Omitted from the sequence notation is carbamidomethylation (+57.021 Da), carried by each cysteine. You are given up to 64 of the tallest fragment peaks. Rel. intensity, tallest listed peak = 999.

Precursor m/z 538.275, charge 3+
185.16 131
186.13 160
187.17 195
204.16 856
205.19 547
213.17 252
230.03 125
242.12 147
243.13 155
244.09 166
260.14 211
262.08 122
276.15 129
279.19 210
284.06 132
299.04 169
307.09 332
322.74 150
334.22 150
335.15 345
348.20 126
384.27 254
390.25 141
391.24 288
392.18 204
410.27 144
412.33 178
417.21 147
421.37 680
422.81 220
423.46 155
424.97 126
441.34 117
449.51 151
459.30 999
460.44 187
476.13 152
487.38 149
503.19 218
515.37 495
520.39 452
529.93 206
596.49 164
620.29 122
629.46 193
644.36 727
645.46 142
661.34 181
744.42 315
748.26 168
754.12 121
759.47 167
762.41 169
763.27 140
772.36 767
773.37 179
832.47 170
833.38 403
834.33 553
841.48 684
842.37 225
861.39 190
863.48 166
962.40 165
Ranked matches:
* RVQMEQPDAVPSQK, high, 99%
Formula: C67H113N21O23S
Calculated monoisotopic mass: 1611.8039 Da
Bonds covered: 7 of 13
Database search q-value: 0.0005
Source protein: Tetratricopeptide repeat protein 21B (Ttc21b, Q0HA38)
Location: 866-879
Taxon: Mus musculus
Order taken from the database: R1-Q3, A9-V10, P11-K14
Ion assignments: [(322.74, "b5++"), (384.27, "b3+"), (421.37, "y8++"), (459.30, "y4+"), (460.44, "y4+ M+1"), (515.37, "b4+"), (629.46, "y6+"), (644.36, "b5+"), (645.46, "b5+ M+1"), (744.42, "y7+"), (772.36, "b6+"), (773.37, "b6+ M+1"), (841.48, "y8+"), (842.37, "y8+ M+1")]

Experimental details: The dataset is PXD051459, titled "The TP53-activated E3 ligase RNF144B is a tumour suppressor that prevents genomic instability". Sample from Mus musculus. Conditions of this sample: material: oncogene-expressing (E1A, HRas G12V) mouse embryonic fibroblasts; genotype: Rnf144b knockdown (shRNA); medium: DMEM with 10% FBS. Proteins were cut into peptides with trypsin. Fragmentation by HCD; spectra measured on Orbitrap Eclipse. Fragment tolerance: 0.5 m/z.